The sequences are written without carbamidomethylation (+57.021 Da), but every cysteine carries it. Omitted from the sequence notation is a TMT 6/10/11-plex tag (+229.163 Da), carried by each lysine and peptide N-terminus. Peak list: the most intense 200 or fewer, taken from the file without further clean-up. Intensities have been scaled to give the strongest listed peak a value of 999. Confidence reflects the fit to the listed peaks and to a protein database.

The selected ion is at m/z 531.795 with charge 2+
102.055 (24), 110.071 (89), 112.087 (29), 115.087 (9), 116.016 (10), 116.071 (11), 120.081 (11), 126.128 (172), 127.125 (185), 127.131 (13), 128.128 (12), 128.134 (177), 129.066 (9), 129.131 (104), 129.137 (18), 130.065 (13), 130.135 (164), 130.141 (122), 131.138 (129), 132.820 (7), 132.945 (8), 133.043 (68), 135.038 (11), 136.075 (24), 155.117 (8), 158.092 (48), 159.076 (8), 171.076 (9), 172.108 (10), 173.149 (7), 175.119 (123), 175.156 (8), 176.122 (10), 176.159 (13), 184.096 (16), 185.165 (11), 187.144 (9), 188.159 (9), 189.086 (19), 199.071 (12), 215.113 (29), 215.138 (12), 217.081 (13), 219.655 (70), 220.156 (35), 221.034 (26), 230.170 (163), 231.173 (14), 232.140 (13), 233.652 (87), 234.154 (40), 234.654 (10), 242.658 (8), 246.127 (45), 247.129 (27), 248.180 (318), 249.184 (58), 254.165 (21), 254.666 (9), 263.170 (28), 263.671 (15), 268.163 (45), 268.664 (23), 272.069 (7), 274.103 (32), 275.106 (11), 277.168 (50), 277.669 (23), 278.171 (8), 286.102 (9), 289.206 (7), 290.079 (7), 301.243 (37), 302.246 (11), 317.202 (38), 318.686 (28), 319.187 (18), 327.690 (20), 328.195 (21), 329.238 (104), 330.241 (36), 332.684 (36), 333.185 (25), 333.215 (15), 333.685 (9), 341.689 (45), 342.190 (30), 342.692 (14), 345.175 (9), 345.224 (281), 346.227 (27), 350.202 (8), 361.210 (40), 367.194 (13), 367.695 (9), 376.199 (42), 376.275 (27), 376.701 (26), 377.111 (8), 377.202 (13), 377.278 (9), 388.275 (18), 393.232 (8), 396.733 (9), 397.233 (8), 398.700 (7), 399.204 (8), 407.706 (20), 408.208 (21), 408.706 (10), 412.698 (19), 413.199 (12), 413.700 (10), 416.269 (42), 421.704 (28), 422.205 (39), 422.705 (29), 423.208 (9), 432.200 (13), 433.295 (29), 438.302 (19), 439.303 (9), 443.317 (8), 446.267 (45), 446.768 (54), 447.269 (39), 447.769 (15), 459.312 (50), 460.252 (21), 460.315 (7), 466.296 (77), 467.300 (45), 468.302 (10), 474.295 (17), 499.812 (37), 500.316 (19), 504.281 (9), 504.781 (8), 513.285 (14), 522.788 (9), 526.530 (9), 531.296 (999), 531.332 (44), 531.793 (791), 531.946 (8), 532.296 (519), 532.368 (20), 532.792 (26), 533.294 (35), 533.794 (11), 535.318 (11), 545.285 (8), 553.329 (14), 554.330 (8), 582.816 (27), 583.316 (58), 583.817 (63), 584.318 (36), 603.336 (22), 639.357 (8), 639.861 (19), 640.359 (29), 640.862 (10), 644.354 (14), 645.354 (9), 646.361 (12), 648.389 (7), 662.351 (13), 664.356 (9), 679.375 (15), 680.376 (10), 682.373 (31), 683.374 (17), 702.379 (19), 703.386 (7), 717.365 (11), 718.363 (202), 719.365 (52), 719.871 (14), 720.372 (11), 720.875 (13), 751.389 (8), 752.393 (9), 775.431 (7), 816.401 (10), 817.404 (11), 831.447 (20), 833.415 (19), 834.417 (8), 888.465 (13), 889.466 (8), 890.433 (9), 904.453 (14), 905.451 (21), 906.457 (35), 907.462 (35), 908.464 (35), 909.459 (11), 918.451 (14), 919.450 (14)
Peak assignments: 175.119 y1 +R, 232.140 y2 +G, 345.224 y3 +L, 460.252 y4 +D, 702.379 y6 +LE, 361.210 b1 +M, 474.295 b2 +L, 603.336 b3 +E, 718.363 b4 +D, 831.447 b5 +L, 888.465 b6 +G, 158.092 y1-NH3, 215.113 y2-NH3, 328.195 y3-NH3, 333.215 a1, 522.788 precursor-H2O²⁺, 531.793 precursor²⁺, 102.055 imm E, 112.087 imm R-NH3, 230.170 whole tag, 126.128 tag reporter, 127.125 tag reporter, 127.131 tag reporter, 128.128 tag reporter, 128.134 tag reporter, 129.131 tag reporter, 129.137 tag reporter, 130.135 tag reporter, 130.141 tag reporter, 131.138 tag reporter, 176.122 y1 13C, 231.173 whole tag 13C, 346.227 y3 13C, 532.296 precursor²⁺ 13C, 703.386 y6 13C, 719.365 b4 13C, 720.372 b4 13C2, 889.466 b6 13C
Leading candidate: MLEDLGR
Reliability: very high, 99%
Also possible: nothing close
Molecular formula: C42[13C]4H80N11[15N]O14S | Monoisotopic mass: 1061.5742 Da | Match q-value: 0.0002

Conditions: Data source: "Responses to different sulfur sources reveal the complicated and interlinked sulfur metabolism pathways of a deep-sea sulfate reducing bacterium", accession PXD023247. The sample was prepared from Oceanidesulfovibrio marinus. Sample details: run type: fraction series; strain: CS1; material: cells. Digestion enzyme: trypsin. Fragment spectra were generated by HCD and measured on Q Exactive Plus.